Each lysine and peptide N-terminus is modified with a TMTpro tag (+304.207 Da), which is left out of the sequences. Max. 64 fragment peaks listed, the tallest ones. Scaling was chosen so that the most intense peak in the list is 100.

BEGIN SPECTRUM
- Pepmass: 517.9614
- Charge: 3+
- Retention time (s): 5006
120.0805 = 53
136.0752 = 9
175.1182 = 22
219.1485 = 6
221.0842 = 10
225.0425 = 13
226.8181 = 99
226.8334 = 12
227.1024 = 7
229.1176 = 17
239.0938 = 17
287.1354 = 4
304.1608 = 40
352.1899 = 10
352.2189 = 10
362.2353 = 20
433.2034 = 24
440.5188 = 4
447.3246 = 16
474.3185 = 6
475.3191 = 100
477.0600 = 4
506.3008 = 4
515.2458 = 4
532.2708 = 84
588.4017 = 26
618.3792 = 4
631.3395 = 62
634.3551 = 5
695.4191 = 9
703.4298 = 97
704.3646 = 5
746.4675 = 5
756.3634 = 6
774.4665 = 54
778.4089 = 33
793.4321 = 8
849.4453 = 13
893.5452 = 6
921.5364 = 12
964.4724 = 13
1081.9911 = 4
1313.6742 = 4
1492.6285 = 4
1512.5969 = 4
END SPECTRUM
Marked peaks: 120.0805 -> immonium F | 175.1182 -> y(1) | 229.1176 -> internal ID | 287.1354 -> y(2)-NH3 | 304.1608 -> y(2) | 362.2353 -> b(1) | 433.2034 -> y(3) | 447.3246 -> a(2) | 475.3191 -> b(2) | 515.2458 -> y(4)-NH3 | 532.2708 -> y(4) | 588.4017 -> b(3) | 631.3395 -> y(5) | 703.4298 -> b(4) | 746.4675 -> a(5) | 774.4665 -> b(5) | 778.4089 -> y(6) | 849.4453 -> y(7) | 893.5452 -> a(6) | 921.5364 -> b(6) | 964.4724 -> y(8)
Candidates:
#1 GLIDAFVVEER, 0.99
Mods: only the fixed ones; Monoisotopic mass: 1550.8629 Da; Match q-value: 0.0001; Organism: Bdellovibrio bacteriovorus

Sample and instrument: Species of origin: Bdellovibrio bacteriovorus HD100. Sample conditions: strain: HD100 and K-12 MG1655; material: cell pellet; genotype: wild type; medium: Ca/HEPES buffer. The enzyme used for digestion was trypsin. For these measurements the instrument was Orbitrap Fusion Lumos.